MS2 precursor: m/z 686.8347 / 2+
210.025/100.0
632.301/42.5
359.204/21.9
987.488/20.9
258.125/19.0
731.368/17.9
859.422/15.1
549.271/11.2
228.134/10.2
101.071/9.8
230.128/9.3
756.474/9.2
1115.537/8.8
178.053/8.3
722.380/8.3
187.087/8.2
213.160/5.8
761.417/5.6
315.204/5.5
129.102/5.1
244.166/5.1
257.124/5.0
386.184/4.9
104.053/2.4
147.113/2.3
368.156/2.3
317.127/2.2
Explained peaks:
* 359.204 = y3
* 632.301 = y6
* 731.368 = y7
* 859.422 = y8
* 987.488 = y9
* 1115.537 = y10
* 258.125 = b2
* 386.184 = b3
* 549.271 = y10-H2O²⁺
* 230.128 = a2
* 228.134 = QV internal
* 257.124 = QQ internal
* 101.071 = Q immonium
Proposed sequence: AWQQQVGDTPSR, more likely than not, 65% / AWQQQVGSEPSR, less likely, 20%
The fragments do not clearly separate these candidates.
Observed mass: 1371.655 Da

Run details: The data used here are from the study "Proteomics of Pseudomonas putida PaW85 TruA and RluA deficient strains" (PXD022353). Source organism: Pseudomonas putida KT2440. Experimental condition: strain: PaW85 (KT2440 isogenic); material: whole cells; genotype: rluA deletion; medium: M9 glucose + casamino acids; time: mid-log phase. The peptides come from proteins digested with trypsin. Acquisition was done on LTQ Orbitrap XL.